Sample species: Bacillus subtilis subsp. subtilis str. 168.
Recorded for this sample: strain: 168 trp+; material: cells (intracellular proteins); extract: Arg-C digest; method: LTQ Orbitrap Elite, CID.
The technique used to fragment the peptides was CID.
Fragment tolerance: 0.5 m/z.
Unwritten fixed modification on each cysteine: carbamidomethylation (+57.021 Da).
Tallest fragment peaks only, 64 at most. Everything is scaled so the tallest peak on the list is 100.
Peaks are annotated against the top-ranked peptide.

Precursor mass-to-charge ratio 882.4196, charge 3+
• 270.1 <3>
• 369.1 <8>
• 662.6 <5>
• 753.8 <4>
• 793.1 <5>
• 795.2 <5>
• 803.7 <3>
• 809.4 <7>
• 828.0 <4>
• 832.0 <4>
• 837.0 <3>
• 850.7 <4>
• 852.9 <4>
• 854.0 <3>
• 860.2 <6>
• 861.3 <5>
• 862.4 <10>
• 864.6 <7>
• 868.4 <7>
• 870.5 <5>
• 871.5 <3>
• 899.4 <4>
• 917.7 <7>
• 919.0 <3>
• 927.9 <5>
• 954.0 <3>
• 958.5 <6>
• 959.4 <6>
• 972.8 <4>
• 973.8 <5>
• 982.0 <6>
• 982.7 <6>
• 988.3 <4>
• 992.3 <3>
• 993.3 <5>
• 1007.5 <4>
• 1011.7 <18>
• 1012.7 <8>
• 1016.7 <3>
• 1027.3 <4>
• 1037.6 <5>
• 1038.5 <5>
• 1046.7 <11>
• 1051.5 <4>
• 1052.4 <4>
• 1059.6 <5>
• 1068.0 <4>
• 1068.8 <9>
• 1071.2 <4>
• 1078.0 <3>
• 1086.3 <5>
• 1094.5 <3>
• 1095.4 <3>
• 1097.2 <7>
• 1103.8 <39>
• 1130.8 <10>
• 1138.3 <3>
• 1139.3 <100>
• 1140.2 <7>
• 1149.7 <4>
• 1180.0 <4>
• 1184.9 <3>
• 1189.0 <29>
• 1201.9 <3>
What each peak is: 1139.3 [y20++] | 1103.8 [y19++] | 1189.0 [y21++] | 1046.7 [y18++] | 862.4 [b15++] | 369.1 [b3] | 809.4 [y7] | 917.7 [y16++] | 982.0 [y17++] | 270.1 [b2] | 919.0 [b16++]
Matches:
  (+26)-NEVANEENNQDALQKLFSDIATR (confidence 0.80)
  something unlisted (confidence 0.20)